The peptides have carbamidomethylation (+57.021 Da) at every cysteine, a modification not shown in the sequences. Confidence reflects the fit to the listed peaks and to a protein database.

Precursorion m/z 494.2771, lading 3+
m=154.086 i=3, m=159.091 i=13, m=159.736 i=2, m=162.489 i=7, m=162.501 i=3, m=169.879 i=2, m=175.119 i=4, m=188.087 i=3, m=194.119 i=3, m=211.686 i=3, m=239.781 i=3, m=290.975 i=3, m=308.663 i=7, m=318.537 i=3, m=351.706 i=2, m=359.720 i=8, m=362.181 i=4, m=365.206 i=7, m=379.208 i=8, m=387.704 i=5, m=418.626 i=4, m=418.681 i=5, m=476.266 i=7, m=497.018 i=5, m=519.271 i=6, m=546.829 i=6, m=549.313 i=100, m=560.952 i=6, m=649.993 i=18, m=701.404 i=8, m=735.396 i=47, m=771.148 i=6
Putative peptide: HKVGPNLWGLFGR [highly likely, 90%]
Mods: none
Elemental formula: C70H105N21O15
Precursor mass error: -0.3 ppm
Intensity explained: 62%
Bond coverage: 4 of 12
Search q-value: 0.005
Precursor neutral mass: 1479.809 Da
Residues the ladder does not order: H1-L7, G9-L10, F11-G12
Annotated peaks:
159.091 W immonium
175.119 y1
308.663 b6-17^2
362.181 y3-17
365.206 b7-17^2
379.208 y3
549.313 y5
735.396 y6

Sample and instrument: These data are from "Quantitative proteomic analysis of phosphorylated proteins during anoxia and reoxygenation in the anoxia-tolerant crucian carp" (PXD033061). Species of origin: Carassius carassius. Sample details: material: brain; extract: phosphopeptides (TiO2 enrichment). enzyme=trypsin. Run on Q Exactive.